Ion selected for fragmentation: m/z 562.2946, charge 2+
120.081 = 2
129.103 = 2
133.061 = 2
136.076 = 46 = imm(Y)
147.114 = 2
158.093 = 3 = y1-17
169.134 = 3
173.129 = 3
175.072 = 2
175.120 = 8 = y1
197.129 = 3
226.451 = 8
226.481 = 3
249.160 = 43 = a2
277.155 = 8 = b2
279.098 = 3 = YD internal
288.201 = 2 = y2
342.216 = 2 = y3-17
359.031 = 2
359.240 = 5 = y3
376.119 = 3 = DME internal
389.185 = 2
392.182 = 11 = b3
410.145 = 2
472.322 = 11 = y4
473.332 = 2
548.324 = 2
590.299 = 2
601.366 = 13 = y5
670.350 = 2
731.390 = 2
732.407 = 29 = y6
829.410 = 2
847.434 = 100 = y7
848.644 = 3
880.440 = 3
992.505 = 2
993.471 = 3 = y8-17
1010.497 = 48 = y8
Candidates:
* IYDMELALR [0.99]
Mods: none; Chemical formula: C50H82N12O15S; Calculated monoisotopic mass: 1122.5743 Da; Intensity explained: 86%; Cleavages seen: 8 of 8; Measured neutral mass: 1122.575 Da; Order taken from the database: none

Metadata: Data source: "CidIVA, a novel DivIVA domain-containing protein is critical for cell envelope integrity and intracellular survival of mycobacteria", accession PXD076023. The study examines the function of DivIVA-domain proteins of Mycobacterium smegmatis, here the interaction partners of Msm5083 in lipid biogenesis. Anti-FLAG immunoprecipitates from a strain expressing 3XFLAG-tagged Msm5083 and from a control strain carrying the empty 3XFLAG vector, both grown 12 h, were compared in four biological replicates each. Sample details: organism: Mycobacterium smegmatis; material: cell lysate immunoprecipitate; treatment: anti-FLAG pull-down; time: 12 h growth. Enzymatic digestion was performed using trypsin. Fragmentation: HCD; instrument: orbitrap.